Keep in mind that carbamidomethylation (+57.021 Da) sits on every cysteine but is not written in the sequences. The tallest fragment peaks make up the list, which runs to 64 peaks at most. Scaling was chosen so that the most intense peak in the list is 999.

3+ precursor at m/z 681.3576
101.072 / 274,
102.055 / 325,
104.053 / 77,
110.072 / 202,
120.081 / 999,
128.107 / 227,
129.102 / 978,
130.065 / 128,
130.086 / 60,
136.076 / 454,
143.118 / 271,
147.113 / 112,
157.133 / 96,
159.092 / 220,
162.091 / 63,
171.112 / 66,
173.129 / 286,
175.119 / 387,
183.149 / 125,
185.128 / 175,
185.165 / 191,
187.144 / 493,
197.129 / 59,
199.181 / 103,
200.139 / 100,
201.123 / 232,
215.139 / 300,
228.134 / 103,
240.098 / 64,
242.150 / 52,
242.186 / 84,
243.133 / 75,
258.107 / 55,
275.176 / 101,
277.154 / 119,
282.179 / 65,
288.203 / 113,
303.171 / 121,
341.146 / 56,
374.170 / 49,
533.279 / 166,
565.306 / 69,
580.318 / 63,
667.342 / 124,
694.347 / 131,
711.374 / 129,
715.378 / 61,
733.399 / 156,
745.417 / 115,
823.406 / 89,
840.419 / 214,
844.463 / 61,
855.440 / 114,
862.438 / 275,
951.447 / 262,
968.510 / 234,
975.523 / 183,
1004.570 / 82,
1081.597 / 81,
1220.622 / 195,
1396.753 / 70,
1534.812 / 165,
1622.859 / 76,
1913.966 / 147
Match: KYESPQDILKEFFELR, probability 99%
Molecular formula: C95H144N22O28
Calculated monoisotopic mass: 2041.0520 Da
Fragment matches: y1 +R at 175.119, y2 +L at 288.203, y5 +FFE at 711.374, y6 +E at 840.419, y7 +K at 968.510, y8 +L at 1081.597, y12 at 1534.812, y15 +YES at 1913.966, y5-NH3 at 694.347, y6-NH3 at 823.406, int PQD at 341.146, immonium Q at 101.072, immonium E at 102.055, immonium F at 120.081, immonium Y at 136.076

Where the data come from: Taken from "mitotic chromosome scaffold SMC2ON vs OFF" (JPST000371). The origin of the sample is Gallus gallus. Mitotic chromosome scaffolds isolated from SILAC-labelled cells with SMC2 on or off, mixed, digested and analysed by LC-MS/MS with HCD on an LTQ Orbitrap Velos. Experimental condition: material: mitotic chromosome scaffold; silac mix: SMC2 on versus SMC2 off. Proteins were subjected to digestion with trypsin. Spectra from LTQ Orbitrap Velos.